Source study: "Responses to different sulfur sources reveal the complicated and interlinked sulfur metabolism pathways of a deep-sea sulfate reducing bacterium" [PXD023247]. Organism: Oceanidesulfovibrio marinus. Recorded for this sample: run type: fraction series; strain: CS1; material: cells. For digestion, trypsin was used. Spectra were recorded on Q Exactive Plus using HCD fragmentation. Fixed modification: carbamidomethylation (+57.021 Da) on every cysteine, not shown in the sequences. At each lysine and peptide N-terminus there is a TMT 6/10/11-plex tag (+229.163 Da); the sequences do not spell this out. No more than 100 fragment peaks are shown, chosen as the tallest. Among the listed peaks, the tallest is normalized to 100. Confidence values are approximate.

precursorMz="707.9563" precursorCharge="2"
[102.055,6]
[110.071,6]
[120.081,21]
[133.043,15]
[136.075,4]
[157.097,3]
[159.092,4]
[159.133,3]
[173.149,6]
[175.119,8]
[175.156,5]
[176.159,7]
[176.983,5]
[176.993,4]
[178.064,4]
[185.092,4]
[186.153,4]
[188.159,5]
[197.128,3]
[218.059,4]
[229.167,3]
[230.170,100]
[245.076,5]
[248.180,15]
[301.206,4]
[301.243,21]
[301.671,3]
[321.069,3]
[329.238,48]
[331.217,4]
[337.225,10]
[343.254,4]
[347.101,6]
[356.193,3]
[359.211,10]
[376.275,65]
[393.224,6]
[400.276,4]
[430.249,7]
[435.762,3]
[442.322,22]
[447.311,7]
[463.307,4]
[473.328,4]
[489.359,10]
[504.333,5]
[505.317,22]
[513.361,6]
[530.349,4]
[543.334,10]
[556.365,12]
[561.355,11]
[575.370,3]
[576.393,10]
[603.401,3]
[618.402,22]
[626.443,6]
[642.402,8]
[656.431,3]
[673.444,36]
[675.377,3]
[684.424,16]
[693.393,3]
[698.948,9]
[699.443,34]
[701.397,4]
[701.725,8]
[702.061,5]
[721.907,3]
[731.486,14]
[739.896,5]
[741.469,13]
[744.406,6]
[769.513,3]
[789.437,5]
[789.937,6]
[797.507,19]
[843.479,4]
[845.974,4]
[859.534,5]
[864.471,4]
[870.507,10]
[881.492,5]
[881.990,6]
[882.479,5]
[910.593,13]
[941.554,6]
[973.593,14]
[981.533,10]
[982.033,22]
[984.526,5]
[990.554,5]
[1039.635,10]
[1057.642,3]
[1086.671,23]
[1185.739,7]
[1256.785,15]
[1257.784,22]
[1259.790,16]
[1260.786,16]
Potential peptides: {"VLNQLIEK": 0.99}
Modifications: only the fixed ones
Calculated monoisotopic mass: 1413.8961 Da
Intensity explained: 46%
Bond coverage: 7 of 7
Measured neutral mass: 1413.898 Da
Residues whose order the peaks leave open: none
Peak annotations:
m/z 102.055: immonium E
m/z 230.170: whole tag
m/z 301.243: a1
m/z 329.238: b1
m/z 356.193: int LNQ
m/z 376.275: y1
m/z 442.322: b2
m/z 505.317: y2
m/z 556.365: b3
m/z 618.402: y3
m/z 656.431: a4
m/z 684.424: b4
m/z 698.948: precursor-H2O 2+
m/z 699.443: precursor-NH3 2+
m/z 731.486: y4
m/z 769.513: a5
m/z 797.507: b5
m/z 910.593: b6
m/z 973.593: y6
m/z 1039.635: b7
m/z 1086.671: y7